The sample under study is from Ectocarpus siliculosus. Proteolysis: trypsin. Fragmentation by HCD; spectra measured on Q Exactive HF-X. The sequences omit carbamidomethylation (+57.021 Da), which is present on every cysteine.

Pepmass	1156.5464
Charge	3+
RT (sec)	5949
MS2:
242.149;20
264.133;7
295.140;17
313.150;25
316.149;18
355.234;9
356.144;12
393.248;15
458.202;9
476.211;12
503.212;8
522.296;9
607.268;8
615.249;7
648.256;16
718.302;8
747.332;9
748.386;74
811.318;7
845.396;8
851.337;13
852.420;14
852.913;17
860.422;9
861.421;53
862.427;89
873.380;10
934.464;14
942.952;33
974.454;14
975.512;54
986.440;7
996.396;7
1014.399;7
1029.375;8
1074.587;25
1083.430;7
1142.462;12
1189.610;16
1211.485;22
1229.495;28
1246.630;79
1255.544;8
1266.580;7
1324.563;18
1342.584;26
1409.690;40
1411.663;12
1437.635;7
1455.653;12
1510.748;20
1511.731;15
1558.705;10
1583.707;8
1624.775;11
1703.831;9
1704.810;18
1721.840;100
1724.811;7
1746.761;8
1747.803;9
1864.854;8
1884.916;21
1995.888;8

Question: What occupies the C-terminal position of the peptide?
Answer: That is lysine (K).

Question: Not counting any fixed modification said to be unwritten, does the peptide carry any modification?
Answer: No, there is none to report.

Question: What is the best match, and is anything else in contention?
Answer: TVDFSGEDYSGALIQYPNTYGDVINPEEFVK
Match probability: 99%

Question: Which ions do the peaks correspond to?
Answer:
1721.840	y15+
862.427	y7+
1246.630	y11+
748.386	y6+
975.512	y8+
861.421	y15++
1409.690	y12+
942.952	y16++
1229.495	b12+
1342.584	b13+
1074.587	y9+
313.150	PNT internal
1211.485	b12-H2O+
1884.916	y16+
242.149	IQ internal
1510.748	y13+
316.149	b3+
1704.810	y15-NH3+
1324.563	b13-H2O+
295.140	PNT-H2O internal
852.913	y15-NH3++
648.256	PNTYGD internal
1189.610	y10+
393.248	y3+
852.420	y15-H2O++
851.337	b8+
476.211	YPNT internal
356.144	PEE internal
1455.653	b14+
1624.775	y14+
355.234	LIQ internal
522.296	y4+
1703.831	y15-H2O+
503.212	PEEF internal
1746.761	b16+
1583.707	b15+
607.268	b6+
845.396	y7-NH3+
718.302	b7-H2O+
1083.430	b10-H2O+
996.396	b9-H2O+
1014.399	b9+
1437.635	b14-H2O+

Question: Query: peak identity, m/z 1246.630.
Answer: m/z: 1246.630 | Ion: y11+ | Description: the last 11 residues (GDVINPEEFVK), charge 1+

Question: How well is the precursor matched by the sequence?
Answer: The calculated m/z comes out at 1156.5437, for an error of +2.3 ppm.

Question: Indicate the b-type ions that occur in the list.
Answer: b3, b6, b8, b9, b12, b13, b14, b15 and b16.

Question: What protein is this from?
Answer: Glycine cleavage system P protein (Esi_0221_0023, D7FRW0), residues 235 to 265.